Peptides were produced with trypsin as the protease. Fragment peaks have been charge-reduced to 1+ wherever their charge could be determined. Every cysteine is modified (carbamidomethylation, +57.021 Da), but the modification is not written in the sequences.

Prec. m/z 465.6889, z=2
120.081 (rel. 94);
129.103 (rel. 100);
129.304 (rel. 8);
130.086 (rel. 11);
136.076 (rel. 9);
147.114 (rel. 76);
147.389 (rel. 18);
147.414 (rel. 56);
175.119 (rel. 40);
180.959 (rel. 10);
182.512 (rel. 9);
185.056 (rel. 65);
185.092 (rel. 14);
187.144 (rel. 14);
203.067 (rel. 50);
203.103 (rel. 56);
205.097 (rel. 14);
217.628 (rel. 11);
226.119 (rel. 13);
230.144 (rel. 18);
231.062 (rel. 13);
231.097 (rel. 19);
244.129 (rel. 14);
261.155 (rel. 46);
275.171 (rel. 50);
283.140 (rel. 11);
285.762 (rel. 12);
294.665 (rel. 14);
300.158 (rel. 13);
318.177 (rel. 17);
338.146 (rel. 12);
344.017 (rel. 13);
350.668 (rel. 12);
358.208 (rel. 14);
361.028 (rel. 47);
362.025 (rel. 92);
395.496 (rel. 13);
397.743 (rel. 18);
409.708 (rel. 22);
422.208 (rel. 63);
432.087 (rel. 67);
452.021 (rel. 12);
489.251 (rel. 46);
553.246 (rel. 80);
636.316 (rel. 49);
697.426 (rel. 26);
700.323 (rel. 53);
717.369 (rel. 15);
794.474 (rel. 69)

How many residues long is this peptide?
Peptide length = 8 residues.

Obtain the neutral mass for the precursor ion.
929.363 Da, from (m/z − 1.00728) × 2.

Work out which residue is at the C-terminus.
That is lysine (K).

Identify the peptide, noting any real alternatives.
DDFMM(ox)GAK
Confidence: fairly confident, 95%

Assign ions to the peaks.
{"imm F": 120.08, "y(1)-H2O": 129.10, "y(1)-NH3": 130.09, "y(1)": 147.11, "a(2)": 203.07, "b(2)": 231.06, "y(3)": 275.17, "y(6)²⁺": 350.67, "y(4)-CH4SO": 358.21, "y(4)": 422.21, "y(5)-CH4SO": 489.25, "y(5)": 553.25, "y(6)-CH4SO": 636.32, "y(6)": 700.32}

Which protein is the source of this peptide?
RRP15-like protein (LOC118275574, A0A9R0EPY2, Spodoptera frugiperda), residues 282 to 289; number of other genes with the same peptide: 3.

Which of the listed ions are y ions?
y1, y3, y4, y5 and y6.

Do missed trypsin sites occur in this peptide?
Count: 0.

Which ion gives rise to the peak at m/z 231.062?
Assignment for m/z 231.062: b(2), i.e. the first 2 residues (DD), charge 1+.